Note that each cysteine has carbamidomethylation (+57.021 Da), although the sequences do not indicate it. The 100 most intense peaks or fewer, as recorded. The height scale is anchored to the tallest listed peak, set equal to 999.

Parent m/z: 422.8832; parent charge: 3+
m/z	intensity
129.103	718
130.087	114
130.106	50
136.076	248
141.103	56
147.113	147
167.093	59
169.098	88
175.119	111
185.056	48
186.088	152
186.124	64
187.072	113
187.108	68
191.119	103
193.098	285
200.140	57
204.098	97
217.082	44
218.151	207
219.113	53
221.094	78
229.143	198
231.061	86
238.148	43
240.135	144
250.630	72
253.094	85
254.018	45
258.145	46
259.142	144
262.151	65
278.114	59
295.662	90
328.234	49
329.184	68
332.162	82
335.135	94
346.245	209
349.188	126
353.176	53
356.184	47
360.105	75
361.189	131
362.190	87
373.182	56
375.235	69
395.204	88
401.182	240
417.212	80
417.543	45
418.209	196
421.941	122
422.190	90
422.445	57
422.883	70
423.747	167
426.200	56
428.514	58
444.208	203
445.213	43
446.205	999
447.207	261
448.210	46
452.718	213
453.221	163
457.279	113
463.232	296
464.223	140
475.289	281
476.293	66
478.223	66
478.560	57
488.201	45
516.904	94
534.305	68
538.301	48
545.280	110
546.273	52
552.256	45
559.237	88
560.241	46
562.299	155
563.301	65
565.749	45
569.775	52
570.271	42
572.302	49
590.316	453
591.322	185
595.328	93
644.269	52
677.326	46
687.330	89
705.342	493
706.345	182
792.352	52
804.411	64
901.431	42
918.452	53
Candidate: KGYNVN(+0.98)DEKAK - 99%
PTMs: deamidation on N6
Error: +2.0 ppm
Bonds covered: 10 of 10
Protein's organism: Homo sapiens
Observed mass: 1265.628 Da
Fragment annotation:
- 129.103: y1-H2O
- 130.087: y1-NH3
- 130.106: y1-H2O isotope
- 136.076: Imm-Y
- 147.113: y1
- 169.098: b2-NH3
- 186.124: b2
- 193.098: internal GY-CO
- 200.140: y2-H2O
- 218.151: y2
- 221.094: internal GY
- 229.143: y4-H2O++
- 231.061: internal N(+0.98)D
- 238.148: y4++
- 240.135: internal EK-H2O
- 258.145: internal EK
- 278.114: internal YN
- 295.662: y5++
- 328.234: y3-H2O
- 329.184: internal EKA
- 332.162: b3-NH3
- 335.135: internal GYN
- 346.245: y3
- 349.188: b3
- 353.176: y6++
- 360.105: internal N(+0.98)DE
- 417.212: precursor-NH3+++
- 417.543: precursor-NH3+++ isotope
- 422.883: precursor+++
- 444.208: internal DEKA
- 445.213: internal DEKA isotope
- 446.205: b4-NH3
- 447.207: b4-NH3 isotope
- 448.210: b4-NH3 2nd isotope
- 457.279: y4-H2O
- 463.232: b4
- 475.289: y4
- 476.293: y4 isotope
- 488.201: internal N(+0.98)DEK
- 534.305: a5
- 552.256: b10-NH3++
- 562.299: b5
- 563.301: b5 isotope
- 569.775: y10++
- 570.271: y10++ isotope
- 572.302: y5-H2O
- 590.316: y5
- 591.322: y5 isotope
- 677.326: b6
- 687.330: y6-H2O
- 705.342: y6
- 706.345: y6 isotope
- 792.352: b7
- 804.411: y7
- 901.431: y8-NH3
- 918.452: y8

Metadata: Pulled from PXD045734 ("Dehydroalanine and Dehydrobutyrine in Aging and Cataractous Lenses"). Sample organism: Homo sapiens. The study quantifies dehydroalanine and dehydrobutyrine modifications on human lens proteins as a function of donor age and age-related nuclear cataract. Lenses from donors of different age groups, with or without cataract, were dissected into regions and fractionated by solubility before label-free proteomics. Enzyme: trypsin. MS instrument: Q Exactive | fragmentation: HCD.